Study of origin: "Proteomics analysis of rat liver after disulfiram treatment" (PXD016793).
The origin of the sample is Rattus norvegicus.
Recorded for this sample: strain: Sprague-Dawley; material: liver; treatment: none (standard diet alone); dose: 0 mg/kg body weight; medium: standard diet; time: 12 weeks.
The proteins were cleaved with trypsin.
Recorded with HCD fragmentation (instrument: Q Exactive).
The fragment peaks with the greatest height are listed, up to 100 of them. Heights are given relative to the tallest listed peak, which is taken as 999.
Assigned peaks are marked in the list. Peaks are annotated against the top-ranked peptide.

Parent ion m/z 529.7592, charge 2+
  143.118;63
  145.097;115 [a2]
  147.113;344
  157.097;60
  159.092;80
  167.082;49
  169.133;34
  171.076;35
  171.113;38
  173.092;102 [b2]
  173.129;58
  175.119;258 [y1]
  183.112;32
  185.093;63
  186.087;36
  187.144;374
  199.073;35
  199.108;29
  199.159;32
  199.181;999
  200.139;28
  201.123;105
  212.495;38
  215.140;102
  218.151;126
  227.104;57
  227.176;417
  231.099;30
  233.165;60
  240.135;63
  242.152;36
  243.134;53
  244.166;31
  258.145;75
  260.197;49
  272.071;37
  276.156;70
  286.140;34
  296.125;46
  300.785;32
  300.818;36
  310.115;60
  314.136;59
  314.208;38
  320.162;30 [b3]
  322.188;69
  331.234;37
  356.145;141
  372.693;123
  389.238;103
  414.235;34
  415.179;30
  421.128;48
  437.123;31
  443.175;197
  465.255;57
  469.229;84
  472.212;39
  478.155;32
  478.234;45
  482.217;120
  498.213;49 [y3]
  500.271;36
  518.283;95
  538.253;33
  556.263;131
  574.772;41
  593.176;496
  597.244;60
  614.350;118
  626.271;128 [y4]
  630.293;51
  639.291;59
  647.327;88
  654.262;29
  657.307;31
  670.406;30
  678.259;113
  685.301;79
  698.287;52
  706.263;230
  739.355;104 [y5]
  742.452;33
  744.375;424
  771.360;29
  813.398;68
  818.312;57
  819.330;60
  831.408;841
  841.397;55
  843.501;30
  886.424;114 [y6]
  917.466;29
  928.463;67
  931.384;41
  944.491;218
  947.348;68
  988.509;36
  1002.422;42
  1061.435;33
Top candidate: TAFLQYC[+57.0215]R
ID confidence: very likely
PTMs: carbamidomethylation on C7 | Calculated mass: 1057.5015 Da | Share of listed intensity explained: 9% | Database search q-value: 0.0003 | Residues the ladder does not order: T1-A2, Y6-C7
Likely co-fragmented peptide: ILSPEEIEK [z=2] - y1 147.113, b2 227.176, y2 276.156, b3 314.208, y3 389.238, y4 518.283, y5 647.327, y6 744.375, y7 831.408, y8 944.491